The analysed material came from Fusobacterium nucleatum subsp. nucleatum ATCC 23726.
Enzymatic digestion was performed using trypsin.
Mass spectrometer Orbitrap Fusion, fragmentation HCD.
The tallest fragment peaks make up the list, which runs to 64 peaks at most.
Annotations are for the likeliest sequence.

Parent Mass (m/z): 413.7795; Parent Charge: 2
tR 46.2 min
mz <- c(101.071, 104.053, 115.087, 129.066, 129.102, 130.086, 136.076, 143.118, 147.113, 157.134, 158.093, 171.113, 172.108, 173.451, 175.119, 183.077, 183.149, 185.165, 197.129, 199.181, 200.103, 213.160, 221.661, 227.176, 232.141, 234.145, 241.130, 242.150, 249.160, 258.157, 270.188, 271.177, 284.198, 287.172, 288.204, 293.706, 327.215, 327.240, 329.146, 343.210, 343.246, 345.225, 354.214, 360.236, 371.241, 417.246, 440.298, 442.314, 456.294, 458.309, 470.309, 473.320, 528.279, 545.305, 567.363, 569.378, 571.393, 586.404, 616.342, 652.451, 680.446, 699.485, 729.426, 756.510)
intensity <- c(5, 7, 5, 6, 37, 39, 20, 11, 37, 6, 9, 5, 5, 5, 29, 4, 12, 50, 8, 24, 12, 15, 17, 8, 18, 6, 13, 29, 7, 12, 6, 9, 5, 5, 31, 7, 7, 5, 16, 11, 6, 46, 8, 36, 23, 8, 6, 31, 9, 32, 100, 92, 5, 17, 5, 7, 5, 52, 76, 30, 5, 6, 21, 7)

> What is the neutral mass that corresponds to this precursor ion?
By the relation M = (m/z − 1.00728) × 2, M is 825.544 Da.

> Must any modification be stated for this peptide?
None.

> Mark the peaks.
ion	m/z
y1-H2O	129.102
y1-NH3	130.086
y1	147.113
b2-NH3	241.130
b2	258.157
a3	343.246
b3-NH3	354.214
b3	371.241
a4	442.314
b4	470.309
b5	567.363
a6	652.451
b6	680.446

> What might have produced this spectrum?
TRLVPIK - high, 99%
Further peaks fit a co-eluting peptide: VLAQEIR/2 at m/z 414.75, with y1 175.119, b2 213.160, b3 284.198, y2 288.204, y3 417.246, y4 545.305, y5 616.342, y6 729.426